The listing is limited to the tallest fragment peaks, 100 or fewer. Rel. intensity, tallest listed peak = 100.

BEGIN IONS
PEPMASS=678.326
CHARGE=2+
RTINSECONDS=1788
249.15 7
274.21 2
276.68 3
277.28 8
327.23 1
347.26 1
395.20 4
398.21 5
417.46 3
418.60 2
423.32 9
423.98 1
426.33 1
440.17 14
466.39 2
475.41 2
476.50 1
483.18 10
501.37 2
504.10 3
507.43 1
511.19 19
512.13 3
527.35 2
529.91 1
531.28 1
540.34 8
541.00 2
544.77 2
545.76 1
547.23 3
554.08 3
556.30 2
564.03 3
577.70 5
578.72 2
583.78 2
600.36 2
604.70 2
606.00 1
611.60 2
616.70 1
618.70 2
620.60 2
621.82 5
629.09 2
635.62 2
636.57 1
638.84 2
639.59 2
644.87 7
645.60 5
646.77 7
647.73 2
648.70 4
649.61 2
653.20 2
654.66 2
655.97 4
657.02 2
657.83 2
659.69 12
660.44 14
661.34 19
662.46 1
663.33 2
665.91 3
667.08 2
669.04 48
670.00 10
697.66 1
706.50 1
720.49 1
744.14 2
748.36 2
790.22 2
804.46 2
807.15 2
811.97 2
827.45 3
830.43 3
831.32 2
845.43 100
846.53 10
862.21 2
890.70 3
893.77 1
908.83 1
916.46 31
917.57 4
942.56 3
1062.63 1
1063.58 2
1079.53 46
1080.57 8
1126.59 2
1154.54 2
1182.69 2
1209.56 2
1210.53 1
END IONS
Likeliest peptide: IYYAPTNDAAEK (prob. 99%)
Mods: none
Molecular formula: C61H90N14O21
Theoretical neutral mass: 1354.6405 Da
Matched intensity: 60%
Observed mass: 1354.637 Da
Residues whose order the peaks leave open: T6-A10
Peak annotations: a2 (249.15) | b2 (277.28) | y8^2+ (423.32) | b3 (440.17) | a4 (483.18) | b4 (511.19) | b4 iso1 (512.13) | y10^2+ (540.34) | y11^2+ (621.82) | precursor-H2O^2+ (669.04) | y7 (748.36) | y8-H2O (827.45) | y8 (845.43) | y8 iso1 (846.53) | y9 (916.46) | y9 iso1 (917.57) | y10 (1079.53) | b10 (1080.57) | b11 (1209.56) | b11 iso1 (1210.53)

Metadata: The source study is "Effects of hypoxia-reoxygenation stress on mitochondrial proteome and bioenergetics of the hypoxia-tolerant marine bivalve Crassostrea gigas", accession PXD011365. The material is from Magallana gigas. Sample details: material: gill mitochondria. Enzyme used for proteolysis: trypsin. Ion dissociation was performed by CID. Fragment masses are of low resolution, good to about 0.5 m/z.